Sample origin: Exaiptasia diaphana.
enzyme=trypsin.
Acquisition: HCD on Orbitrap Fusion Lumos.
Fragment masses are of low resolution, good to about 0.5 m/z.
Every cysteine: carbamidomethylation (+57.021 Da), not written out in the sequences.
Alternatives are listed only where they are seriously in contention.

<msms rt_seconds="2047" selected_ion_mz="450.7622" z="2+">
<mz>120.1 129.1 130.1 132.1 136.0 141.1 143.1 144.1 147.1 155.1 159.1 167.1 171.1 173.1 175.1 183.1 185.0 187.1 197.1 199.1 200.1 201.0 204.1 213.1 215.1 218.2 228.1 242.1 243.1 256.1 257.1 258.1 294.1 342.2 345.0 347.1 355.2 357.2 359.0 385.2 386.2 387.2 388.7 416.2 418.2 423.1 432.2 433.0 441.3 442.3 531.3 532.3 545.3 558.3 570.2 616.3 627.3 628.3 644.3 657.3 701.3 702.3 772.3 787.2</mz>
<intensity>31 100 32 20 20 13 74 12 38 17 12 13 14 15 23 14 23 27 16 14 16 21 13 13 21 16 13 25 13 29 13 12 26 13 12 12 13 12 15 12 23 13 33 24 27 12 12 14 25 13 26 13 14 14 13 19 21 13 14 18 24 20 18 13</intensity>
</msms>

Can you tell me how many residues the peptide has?
A total of 10 residues.

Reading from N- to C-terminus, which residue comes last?
K, lysine.

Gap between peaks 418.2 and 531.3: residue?
Subtraction gives 113.1, which matches the residue mass of leucine or isoleucine (L/I) (113.1).

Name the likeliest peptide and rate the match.
1) GAAGLIAEAK (prob. 0.99)

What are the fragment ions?
129.1 = b2 or y1-18, 147.1 = y1, 200.1 = b3, 201.0 = y2-17, 218.2 = y2, 257.1 = b4, 347.1 = y3, 418.2 = y4, 531.3 = y5, 701.3 = y7

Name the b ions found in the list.
b3 and b4.